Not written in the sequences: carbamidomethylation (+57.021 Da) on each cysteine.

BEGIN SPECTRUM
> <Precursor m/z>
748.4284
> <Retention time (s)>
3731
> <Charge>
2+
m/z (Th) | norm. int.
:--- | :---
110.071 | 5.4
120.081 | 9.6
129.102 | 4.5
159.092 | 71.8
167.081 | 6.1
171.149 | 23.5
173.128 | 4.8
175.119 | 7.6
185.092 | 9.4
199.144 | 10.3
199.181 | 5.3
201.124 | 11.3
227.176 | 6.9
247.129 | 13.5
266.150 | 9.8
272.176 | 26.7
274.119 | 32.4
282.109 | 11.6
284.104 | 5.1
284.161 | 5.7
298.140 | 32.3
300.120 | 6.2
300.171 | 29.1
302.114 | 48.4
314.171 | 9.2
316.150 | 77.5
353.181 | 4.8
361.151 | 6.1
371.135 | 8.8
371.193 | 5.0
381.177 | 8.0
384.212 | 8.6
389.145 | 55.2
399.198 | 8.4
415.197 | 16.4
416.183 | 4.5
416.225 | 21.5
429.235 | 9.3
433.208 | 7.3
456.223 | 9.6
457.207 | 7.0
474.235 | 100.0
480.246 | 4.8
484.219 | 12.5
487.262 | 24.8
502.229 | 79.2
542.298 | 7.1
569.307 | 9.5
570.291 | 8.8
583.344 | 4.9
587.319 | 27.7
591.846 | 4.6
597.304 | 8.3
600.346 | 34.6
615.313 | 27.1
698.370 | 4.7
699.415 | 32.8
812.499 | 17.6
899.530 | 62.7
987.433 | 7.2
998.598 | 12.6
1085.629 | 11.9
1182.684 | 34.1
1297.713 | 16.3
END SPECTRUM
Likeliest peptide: VVDPSVSLVIAPGSR (high)
PTMs: none; Molecular formula: C66H114N18O21; Theoretical neutral mass: 1494.8406 Da; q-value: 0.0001; Protein match: Aconitate hydratase (GQ588_09295, A0A857DHP5); Order taken from the database: P12-S14
Peak annotations: 175.119 y1, 416.225 y4, 487.262 y5, 600.346 y6, 699.415 y7, 812.499 y8, 899.530 y9, 998.598 y10, 1085.629 y11, 1182.684 y12, 591.846 y12++, 1297.713 y13, 199.144 b2, 314.171 b3, 399.198 y4-NH3, 480.246 b5-H2O, 171.149 a2, 266.150 int PSV-H2O, 282.109 int DPS-H2O, 284.161 int PSV, 300.120 int DPS, 371.193 int PSVS, 583.344 int PSVSLV

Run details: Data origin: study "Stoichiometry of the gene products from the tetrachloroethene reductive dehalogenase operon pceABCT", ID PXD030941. The sample comes from Dehalobacter restrictus. Digest: trypsin. For these measurements the instrument was Orbitrap Exploris 480 and fragmentation was done by HCD.